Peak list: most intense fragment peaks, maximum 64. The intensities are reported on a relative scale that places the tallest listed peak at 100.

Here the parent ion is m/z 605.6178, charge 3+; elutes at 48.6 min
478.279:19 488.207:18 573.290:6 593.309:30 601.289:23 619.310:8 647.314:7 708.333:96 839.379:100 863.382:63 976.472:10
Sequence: DEKDLFDIMDDW(+3.99)LR (confidence 0.85)
Modifications: oxidation to kynurenine on W12
Error: +6.8 ppm
Organism: Arabidopsis thaliana
Neutral mass: 1813.832 Da
Peak assignments:
478.279 19 y3
488.207 18 b4
573.290 6 a5
593.309 30 y4
601.289 23 b5
619.310 8 ?
647.314 7 ?
708.333 96 y5
839.379 100 y6
863.382 63 b7
976.472 10 b8

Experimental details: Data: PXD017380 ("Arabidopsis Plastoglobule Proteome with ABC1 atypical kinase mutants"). The specimen is from Arabidopsis thaliana. Conditions of this sample: strain: Col-0; time: 2.5 weeks growth; medium: soil, 16 hour photoperiod. The proteins underwent trypsin digestion. What were the spectra measured on? Q Exactive.